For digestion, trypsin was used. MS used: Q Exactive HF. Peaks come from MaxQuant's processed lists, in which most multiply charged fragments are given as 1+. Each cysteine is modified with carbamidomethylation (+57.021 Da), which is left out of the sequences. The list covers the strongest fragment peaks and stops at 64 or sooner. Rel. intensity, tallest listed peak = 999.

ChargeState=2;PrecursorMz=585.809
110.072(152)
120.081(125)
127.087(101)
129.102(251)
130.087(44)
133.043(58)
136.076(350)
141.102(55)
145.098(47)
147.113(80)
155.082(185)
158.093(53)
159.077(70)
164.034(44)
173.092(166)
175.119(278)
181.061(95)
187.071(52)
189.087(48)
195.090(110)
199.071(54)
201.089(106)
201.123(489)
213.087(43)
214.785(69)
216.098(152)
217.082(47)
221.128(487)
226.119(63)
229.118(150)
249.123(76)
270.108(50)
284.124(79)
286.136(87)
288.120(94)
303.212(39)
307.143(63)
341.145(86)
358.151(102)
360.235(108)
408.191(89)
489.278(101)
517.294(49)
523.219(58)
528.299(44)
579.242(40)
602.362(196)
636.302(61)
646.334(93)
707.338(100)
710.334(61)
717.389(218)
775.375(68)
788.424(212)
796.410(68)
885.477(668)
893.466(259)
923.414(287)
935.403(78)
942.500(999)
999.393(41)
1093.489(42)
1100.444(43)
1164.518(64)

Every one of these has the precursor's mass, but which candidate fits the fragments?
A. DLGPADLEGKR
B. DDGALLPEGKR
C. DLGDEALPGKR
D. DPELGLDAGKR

Answer: A

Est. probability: 0.99
Interpreted peaks:
127.087	internal GP-CO
155.082	internal GP
158.093	y1-NH3
159.077	internal AD-CO
175.119	y1
187.071	internal AD
201.123	a2
226.119	internal GPA
229.118	b2
284.124	internal PAD
286.136	b3
303.212	y2
341.145	internal GPAD
360.235	y3
489.278	y4
528.299	y10++
602.362	y5
717.389	y6
788.424	y7
885.477	y8
942.500	y9